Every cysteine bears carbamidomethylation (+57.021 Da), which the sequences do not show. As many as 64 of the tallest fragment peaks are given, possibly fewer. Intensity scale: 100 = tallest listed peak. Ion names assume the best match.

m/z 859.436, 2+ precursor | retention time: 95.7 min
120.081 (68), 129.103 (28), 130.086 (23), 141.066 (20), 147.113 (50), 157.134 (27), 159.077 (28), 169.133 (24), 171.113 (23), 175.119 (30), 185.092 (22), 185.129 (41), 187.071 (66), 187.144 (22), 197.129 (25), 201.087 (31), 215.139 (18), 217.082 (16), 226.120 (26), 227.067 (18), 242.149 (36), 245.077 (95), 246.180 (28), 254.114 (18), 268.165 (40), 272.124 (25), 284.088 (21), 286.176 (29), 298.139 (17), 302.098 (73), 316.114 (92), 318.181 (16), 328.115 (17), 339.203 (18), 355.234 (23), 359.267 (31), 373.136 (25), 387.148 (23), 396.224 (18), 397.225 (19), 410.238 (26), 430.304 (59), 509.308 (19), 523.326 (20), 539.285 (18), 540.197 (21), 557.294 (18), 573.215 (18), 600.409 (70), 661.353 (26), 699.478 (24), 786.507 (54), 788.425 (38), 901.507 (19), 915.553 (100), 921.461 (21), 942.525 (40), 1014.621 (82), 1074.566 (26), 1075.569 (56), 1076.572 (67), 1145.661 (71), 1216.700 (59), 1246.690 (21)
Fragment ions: 147.113 (y1) | 246.180 (y2) | 359.267 (y3) | 430.304 (y4) | 600.409 (y6) | 699.478 (y7) | 786.507 (y8) | 915.553 (y9) | 1014.621 (y10) | 1145.661 (y11) | 1216.700 (y12) | 187.071 (b2) | 302.098 (b3) | 573.215 (b6) | 129.103 (y1-H2O) | 130.086 (y1-NH3) | 284.088 (b3-H2O) | 159.077 (a2) | 242.149 (internal-GLA) | 254.114 (internal-EAA-H2O) | 272.124 (internal-EAA) | 316.114 (internal-DEA) | 355.234 (internal-GLAL) | 387.148 (internal-DEAA)
Leading candidate: GEDEAAMVESVGLALVK 0.98
Formula: C73H124N18O27S
Cleavages seen: 13 of 16
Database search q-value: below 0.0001
Precursor neutral mass: 1716.857 Da
Order not shown by the fragments: G1-E2, E4-A5, G12-L13

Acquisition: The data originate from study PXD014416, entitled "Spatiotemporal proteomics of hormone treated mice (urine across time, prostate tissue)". Sample organism: Mus musculus. Conditions of this sample: material: prostate; treatment: untreated; time: 8 weeks. For digestion, trypsin was used. Instrument: Q Exactive, HCD.